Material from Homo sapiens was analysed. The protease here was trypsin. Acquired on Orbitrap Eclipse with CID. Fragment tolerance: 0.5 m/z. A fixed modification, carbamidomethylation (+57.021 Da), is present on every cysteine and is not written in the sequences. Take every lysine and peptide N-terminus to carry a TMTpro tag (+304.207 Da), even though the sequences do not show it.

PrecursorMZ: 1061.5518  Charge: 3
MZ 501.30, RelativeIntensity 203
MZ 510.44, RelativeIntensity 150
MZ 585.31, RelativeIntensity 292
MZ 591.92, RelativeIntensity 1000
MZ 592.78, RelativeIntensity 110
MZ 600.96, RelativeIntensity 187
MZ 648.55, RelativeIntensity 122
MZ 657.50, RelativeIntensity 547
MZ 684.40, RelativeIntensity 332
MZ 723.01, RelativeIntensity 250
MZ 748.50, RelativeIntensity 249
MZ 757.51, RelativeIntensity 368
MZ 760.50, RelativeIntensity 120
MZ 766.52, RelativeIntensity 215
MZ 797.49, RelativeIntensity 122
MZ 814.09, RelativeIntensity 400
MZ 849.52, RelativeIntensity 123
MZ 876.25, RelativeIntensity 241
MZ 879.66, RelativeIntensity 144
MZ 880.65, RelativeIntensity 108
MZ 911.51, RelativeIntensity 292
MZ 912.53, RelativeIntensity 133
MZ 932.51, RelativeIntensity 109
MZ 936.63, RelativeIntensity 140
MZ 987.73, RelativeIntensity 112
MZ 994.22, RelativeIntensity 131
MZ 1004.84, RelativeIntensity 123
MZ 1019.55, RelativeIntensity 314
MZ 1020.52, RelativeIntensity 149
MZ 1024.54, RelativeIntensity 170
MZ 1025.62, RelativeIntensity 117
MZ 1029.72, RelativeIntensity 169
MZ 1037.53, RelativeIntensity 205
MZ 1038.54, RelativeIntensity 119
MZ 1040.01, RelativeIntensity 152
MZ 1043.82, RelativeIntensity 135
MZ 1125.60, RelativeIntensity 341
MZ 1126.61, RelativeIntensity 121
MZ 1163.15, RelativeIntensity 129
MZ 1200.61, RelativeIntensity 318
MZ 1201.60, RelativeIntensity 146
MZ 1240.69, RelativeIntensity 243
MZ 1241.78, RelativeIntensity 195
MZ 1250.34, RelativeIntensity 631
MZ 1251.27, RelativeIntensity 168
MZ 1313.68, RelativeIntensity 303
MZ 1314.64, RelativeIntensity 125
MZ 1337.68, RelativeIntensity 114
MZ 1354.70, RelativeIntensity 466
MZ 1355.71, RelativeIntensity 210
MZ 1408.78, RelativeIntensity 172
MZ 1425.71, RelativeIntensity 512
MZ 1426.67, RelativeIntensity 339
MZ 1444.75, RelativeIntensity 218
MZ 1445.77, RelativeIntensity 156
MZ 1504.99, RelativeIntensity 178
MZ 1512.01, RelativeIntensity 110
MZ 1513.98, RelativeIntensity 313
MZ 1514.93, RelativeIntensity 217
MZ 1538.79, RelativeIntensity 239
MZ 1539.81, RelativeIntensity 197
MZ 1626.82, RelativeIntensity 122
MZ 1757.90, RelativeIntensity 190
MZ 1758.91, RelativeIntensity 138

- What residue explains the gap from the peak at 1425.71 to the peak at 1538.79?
  Gap: 113.08 | Match: leucine or isoleucine (L/I) | Residue mass: 113.08

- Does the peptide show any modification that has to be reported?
  No modifications to list.

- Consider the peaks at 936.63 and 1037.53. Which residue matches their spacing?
  Subtraction gives 100.90, which matches the residue mass of threonine (T) (101.05).

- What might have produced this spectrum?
  LDTNTSTYLMSLLANDTLNIVASDHR 0.99

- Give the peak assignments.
  585.31 -> y5 | 600.96 -> b8++ | 657.50 -> b9++ | 684.40 -> y6 | 723.01 -> b10++ | 748.50 -> b4 | 766.52 -> b11++ | 797.49 -> y7 | 849.52 -> b5 | 879.66 -> b13++ | 911.51 -> y8 | 912.53 -> y8 M+1 | 936.63 -> b6 | 1019.55 -> b7-H2O | 1024.54 -> y9 | 1025.62 -> y9 M+1 | 1029.72 -> b16++ | 1037.53 -> b7 | 1038.54 -> b7 M+1 | 1125.60 -> y10 | 1126.61 -> y10 M+1 | 1200.61 -> b8 | 1201.60 -> b8 M+1 | 1240.69 -> y11 | 1241.78 -> y11 M+1 | 1250.34 -> b20++ | 1313.68 -> b9 | 1314.64 -> b9 M+1 | 1337.68 -> y12-NH3 | 1354.70 -> y12 | 1355.71 -> y12 M+1 | 1425.71 -> y13 | 1426.67 -> y13 M+1 | 1444.75 -> b10 | 1445.77 -> b10 M+1 | 1504.99 -> b25++ | 1538.79 -> y14 | 1539.81 -> y14 M+1 | 1626.82 -> b12-H2O | 1757.90 -> b13 | 1758.91 -> b13 M+1

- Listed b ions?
  b4, b5, b6, b7, b8, b9, b10, b11, b13, b16, b20 and b25.

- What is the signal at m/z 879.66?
  That's b13++ at m/z 879.66, in other words the first 13 residues (LDTNTSTYLMSLL), charge 2+.

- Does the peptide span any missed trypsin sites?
  No missed sites.

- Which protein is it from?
  Dihydropyrimidinase-related protein 5 (DPYSL5, Q9BPU6), residues 302 to 327.